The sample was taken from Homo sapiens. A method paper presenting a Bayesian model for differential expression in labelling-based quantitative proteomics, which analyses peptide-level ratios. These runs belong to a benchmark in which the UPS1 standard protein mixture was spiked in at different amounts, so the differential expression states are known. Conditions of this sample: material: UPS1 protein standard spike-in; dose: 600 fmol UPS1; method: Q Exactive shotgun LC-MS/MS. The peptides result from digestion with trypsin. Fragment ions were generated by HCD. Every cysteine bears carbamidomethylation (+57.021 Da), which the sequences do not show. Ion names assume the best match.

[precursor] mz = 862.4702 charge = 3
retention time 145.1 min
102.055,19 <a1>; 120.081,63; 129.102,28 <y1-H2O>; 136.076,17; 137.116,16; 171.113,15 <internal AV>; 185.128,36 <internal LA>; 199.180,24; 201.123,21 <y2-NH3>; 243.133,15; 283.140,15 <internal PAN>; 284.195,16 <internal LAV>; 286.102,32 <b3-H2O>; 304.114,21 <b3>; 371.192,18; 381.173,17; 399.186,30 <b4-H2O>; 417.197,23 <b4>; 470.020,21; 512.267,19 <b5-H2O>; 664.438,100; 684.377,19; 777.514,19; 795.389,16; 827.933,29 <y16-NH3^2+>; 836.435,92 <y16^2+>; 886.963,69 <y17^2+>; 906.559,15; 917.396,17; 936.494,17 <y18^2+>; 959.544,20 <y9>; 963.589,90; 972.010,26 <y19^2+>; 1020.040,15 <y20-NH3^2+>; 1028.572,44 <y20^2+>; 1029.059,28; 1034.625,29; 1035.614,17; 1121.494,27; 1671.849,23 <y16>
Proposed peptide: ESSLILAVTPANMDLANSDALKLAK (confidence 90%)
Molecular formula: C112H193N29O38S
Error: +4.1 ppm
Explained intensity: 52%
Cleavages seen: 8 of 24
Protein: Dynamin-2 (DNM2, P50570)
Residues: 167-191
Organism: Homo sapiens